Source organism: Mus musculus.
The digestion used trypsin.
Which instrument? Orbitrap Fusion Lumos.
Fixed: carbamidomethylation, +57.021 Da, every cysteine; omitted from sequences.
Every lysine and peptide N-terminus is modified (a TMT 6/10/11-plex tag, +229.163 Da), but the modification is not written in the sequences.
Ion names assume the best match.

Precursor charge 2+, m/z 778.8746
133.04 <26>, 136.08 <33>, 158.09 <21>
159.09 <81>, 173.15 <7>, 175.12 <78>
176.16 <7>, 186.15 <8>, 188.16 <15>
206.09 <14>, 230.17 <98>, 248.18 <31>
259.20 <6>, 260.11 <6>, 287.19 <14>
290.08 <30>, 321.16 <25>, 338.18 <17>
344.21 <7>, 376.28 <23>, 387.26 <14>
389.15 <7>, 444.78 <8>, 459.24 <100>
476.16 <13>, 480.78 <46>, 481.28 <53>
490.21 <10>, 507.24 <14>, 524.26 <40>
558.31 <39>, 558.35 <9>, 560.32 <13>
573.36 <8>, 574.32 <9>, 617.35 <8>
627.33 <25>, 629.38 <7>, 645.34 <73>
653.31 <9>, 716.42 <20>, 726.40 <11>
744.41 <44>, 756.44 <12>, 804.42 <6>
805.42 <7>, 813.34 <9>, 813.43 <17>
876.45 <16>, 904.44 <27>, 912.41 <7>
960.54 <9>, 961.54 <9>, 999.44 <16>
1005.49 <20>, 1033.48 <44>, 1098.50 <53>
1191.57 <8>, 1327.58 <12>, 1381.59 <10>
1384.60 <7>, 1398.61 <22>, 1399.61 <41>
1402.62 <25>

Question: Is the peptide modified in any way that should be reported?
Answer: None.

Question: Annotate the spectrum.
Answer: 175.12 is y1, 338.18 is y2, 524.26 is y3, 653.31 is y4, 813.34 is y5, 912.41 is y6, 999.44 is y7, 1098.50 is y8, 287.19 is b1, 344.21 is b2, 459.24 is b3, 558.31 is b4, 645.34 is b5, 744.41 is b6, 904.44 is b7, 1033.48 is b8, 158.09 is y1-NH3, 321.16 is y2-NH3, 507.24 is y3-NH3, 627.33 is b5-H2O, 726.40 is b6-H2O, 259.20 is a1, 617.35 is a5, 716.42 is a6, 876.45 is a7, 1005.49 is a8, 260.11 is internal VC, 290.08 is internal CE, 389.15 is internal VCE, 476.16 is internal CEW, 133.04 is imm(C(cam)), 136.08 is imm(Y), 159.09 is imm(W), 230.17 is cleaved tag

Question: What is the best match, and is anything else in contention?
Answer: GGDVSVCEWYR
Conf.: 99%